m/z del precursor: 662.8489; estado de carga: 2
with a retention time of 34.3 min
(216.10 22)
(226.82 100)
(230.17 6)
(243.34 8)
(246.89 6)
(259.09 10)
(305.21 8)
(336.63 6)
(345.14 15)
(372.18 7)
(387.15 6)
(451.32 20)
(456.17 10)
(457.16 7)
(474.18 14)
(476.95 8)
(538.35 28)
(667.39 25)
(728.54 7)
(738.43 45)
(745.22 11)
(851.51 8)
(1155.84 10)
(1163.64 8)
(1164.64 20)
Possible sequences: {"SQEEIAESK(+304.21)": "firm, 99%"}
Modifications: a TMTpro tag on K9 | Elemental formula: C49[13C]7H94N12[15N]2O22 | Calculated monoisotopic mass: 1323.6843 Da | Bond coverage: 7 of 8 | Species: Bdellovibrio bacteriovorus | Precursor neutral mass: 1323.683 Da | Residues whose order the peaks leave open: S1-Q2
Interpreted peaks: 451.32 -> y1; 538.35 -> y2; 667.39 -> y3; 738.43 -> y4; 851.51 -> y5; 216.10 -> b2; 345.14 -> b3; 474.18 -> b4; 456.17 -> b4-18; 457.16 -> b4-17; 259.09 -> int. EE; 372.18 -> int. EEI; 387.15 -> int. QEE; 305.21 -> cleaved tag

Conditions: Proteins were subjected to digestion with trypsin. The experiment used Orbitrap Fusion Lumos as its mass spectrometer.